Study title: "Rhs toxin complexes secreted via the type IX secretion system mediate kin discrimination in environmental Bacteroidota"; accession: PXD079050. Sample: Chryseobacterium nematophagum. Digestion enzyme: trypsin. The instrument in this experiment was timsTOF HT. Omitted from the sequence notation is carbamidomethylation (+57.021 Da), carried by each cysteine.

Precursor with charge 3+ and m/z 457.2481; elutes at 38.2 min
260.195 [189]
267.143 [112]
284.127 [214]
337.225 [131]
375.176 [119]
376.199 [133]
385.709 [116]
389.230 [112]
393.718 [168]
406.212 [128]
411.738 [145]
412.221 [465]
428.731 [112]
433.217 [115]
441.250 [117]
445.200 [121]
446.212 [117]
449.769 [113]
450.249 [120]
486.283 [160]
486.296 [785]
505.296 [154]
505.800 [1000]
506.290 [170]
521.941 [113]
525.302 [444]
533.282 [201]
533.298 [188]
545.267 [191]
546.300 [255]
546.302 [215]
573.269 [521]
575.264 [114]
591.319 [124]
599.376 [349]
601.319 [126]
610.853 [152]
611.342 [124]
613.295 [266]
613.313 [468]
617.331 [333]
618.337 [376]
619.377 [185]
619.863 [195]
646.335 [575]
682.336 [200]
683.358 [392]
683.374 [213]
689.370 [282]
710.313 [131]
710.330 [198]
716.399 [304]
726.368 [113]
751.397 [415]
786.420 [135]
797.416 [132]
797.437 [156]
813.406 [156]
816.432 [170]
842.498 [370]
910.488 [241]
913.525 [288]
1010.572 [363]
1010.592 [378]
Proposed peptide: MDIPADKIPELK, 99%
Molecular formula: C61H104N14O19S
Error: -7.2 ppm
Share of listed intensity explained: 32%
Cleavages seen: 7 of 11
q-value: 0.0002
Precursor neutral mass: 1368.722 Da
Order not shown by the fragments: D2-I3, D6-K7, P9-E10, L11-K12
Peak labels: 505.800 -> y9^2, 486.296 -> y4, 412.221 -> int PADK, 525.302 -> int PADKI, 1010.592 -> y9, 842.498 -> y7, 599.376 -> y5, 913.525 -> y8, 284.127 -> int PAD, 619.863 -> y11^2, 260.195 -> y2, 610.853 -> y11-H2O^2, 611.342 -> y11-NH3^2